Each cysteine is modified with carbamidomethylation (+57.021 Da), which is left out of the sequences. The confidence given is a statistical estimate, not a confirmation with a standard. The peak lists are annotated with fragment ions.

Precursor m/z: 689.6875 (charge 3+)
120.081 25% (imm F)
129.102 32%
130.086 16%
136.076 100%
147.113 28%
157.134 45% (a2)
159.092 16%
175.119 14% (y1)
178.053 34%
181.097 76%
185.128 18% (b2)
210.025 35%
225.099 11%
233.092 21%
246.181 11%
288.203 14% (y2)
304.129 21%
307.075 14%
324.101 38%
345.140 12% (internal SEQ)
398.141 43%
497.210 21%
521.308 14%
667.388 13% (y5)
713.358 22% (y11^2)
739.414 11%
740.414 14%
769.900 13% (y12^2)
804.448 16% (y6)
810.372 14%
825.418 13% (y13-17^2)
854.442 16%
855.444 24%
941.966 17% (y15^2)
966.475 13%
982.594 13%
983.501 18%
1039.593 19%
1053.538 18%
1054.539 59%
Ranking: {"AISEQLFCSQVHHLEIR": "fairly high"}
PTMs: only the fixed ones; Chemical formula: C90H143N27O27S; Monoisotopic mass: 2066.0367 Da; Backbone bonds with an ion: 7 of 16; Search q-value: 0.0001; Protein: UDP-N-acetylglucosamine transferase subunit ALG13 (ALG13, Q9NP73); Organism: Homo sapiens
Likely also present: YCAQDAFFQVK (2+), giving y1 147.11, y2 246.18, b2 324.10, y4 521.31, y6 739.41, y7 854.44, y9 1053.54

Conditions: The sample analysed here came from Homo sapiens. The sample: material: oocyte (single cell); time: germinal vesicle stage; treatment: none (immature). Protease used: trypsin. These are HCD spectra acquired on Q Exactive HF.